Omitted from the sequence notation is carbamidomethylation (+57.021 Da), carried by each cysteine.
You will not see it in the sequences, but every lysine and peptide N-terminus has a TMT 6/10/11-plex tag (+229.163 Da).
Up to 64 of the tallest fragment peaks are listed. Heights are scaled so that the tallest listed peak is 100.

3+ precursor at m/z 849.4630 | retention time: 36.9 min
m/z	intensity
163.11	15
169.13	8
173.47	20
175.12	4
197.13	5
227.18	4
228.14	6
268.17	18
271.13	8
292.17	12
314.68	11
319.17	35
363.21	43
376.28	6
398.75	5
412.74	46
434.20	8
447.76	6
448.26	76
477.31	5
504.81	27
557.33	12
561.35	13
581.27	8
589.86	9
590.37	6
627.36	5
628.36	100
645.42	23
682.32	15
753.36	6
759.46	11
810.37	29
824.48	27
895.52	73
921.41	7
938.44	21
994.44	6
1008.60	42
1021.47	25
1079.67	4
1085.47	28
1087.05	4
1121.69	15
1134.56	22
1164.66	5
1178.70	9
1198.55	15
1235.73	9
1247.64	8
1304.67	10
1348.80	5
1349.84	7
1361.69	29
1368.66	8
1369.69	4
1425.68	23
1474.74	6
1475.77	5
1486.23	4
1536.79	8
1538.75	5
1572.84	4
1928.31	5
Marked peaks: 175.12 y1 +R, 319.17 y3 +GS, 434.20 y4 +D, 581.27 y5 +F, 682.32 y6 +T, 753.36 y7 +A, 810.37 y8 +G, 938.44 y9 +Q, 1085.47 y10 +M[Oxidation], 1198.55 y11 +I, 1368.66 y13 +GL, 1425.68 y14 +G, 1538.75 y15 +L, 557.33 b5, 628.36 b6 +A, 824.48 b8 +PV, 895.52 b9 +A, 1008.60 b10 +L, 1121.69 b11 +L, 1178.70 b12 +G, 1235.73 b13 +G, 1348.80 b14 +L, 921.41 y9-NH3, 1021.47 y10-CH4SO, 1134.56 y11-CH4SO, 1247.64 y12-CH4SO, 1361.69 y14-CH4SO, 169.13 int PV-CO, 197.13 int PV, 227.18 int LL, 228.14 int LGG, 268.17 int APV
Potential peptides:
1. AAAGGAPVALLGGLIM[Oxidation]QGATFDGSR: confident
PTMs: oxidation on M16
Elemental formula: C108[13C]4H185N30[15N]O34S
Calculated monoisotopic mass: 2545.3525 Da
Error: +5.7 ppm
Matched intensity: 60%
Backbone bonds with an ion: 18 of 24
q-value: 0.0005
Observed mass: 2545.367 Da
Order taken from the database: A1-G5, P7-V8, G23-S24

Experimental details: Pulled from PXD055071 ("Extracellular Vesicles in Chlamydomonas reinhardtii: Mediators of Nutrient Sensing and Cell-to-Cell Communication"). Material from Chlamydomonas reinhardtii was analysed. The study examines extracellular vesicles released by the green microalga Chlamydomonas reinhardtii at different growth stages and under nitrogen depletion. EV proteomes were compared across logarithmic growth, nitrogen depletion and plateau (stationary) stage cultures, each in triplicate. Sample details: material: extracellular vesicles from culture medium. Digestion enzyme: trypsin. Instrument and fragmentation method: Orbitrap Fusion, HCD.